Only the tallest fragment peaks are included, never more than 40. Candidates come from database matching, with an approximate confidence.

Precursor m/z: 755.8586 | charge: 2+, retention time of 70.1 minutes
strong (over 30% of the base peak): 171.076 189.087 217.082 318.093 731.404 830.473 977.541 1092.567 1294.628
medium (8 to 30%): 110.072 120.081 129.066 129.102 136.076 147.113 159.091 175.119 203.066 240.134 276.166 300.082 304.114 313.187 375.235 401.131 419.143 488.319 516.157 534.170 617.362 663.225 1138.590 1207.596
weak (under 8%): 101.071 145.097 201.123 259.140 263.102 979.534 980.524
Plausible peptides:
  TDSDDFVNELVTR - 99%
Chemical formula: C63H99N17O26 | Precursor error: +5.2 ppm | Bonds covered: 11 of 12 | Protein match: GH03795p (Dmel\CG18178, Q9VT38) | Residues: 177-189 | Observed mass: 1509.703 Da
Peak annotations:
| m/z | ion |
|---|---|
| 120.081 | immonium F |
| 175.119 | y1 |
| 189.087 | a2 |
| 201.123 | internal VT |
| 203.066 | internal DS |
| 217.082 | b2 |
| 259.140 | y2-NH3 |
| 263.102 | internal DF |
| 276.166 | y2 |
| 300.082 | internal DSD-H2O |
| 304.114 | b3 |
| 318.093 | internal DSD |
| 375.235 | y3 |
| 401.131 | b4-H2O |
| 419.143 | b4 |
| 488.319 | y4 |
| 516.157 | b5-H2O |
| 534.170 | b5 |
| 617.362 | y5 |
| 663.225 | b6-H2O |
| 731.404 | y6 |
| 830.473 | y7 |
| 977.541 | y8 |
| 1092.567 | y9 |
| 1207.596 | y10 |
| 1294.628 | y11 |

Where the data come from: Sample: Drosophila melanogaster. Digestion was done with trypsin. For these measurements the instrument was Q Exactive and fragmentation was done by HCD.